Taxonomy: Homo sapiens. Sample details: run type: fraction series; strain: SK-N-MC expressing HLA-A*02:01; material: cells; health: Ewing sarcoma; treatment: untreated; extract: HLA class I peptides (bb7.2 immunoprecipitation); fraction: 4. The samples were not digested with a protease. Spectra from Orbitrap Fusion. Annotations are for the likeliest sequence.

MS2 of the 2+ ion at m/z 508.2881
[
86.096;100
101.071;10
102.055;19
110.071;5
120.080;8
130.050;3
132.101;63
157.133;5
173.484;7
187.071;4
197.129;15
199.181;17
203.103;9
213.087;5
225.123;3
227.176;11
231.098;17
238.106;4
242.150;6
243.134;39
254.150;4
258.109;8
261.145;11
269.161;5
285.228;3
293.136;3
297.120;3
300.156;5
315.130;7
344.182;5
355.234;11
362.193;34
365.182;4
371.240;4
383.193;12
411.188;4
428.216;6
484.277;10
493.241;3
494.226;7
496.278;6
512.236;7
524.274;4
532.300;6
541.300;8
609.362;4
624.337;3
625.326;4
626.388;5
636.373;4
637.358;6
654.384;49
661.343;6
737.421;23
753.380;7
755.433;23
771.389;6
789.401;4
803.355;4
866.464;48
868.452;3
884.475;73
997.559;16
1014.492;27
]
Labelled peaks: imm L/I 86.096 | imm Q 101.071 | imm E 102.055 | y1 132.101 | internal EG 187.071 | a2 199.181 | internal TE-CO 203.103 | internal TE-H2O 213.087 | b2 227.176 | internal TE 231.098 | internal LQ 242.150 | y2-H2O 243.134 | internal QE 258.109 | y2 261.145 | internal QEG-H2O 297.120 | internal EGL 300.156 | internal QEG 315.130 | y3-H2O 344.182 | b3 355.234 | y3 362.193 | internal LQEG 428.216 | b4 484.277 | b5-NH3 524.274 | y5 532.300 | b5 541.300 | a6 626.388 | b6-H2O 636.373 | b6-NH3 637.358 | b6 654.384 | y6 661.343 | b7-H2O 737.421 | b7 755.433 | y7-H2O 771.389 | y7 789.401 | b8-H2O 866.464 | b8 884.475
Proposed sequence: LLQEGLTEL, probability 0.99
Modified residues: none | Molecular formula: C45H78N10O16 | Error: +1.9 ppm | Intensity explained: 79% | Cleavages seen: 7 of 8 | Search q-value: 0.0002 | Protein: Conserved oligomeric Golgi complex subunit 4 (COG4, Q9H9E3) | Location: 603-611 | Taxon: Homo sapiens | Measured neutral mass: 1014.562 Da | Residues the ladder does not order: none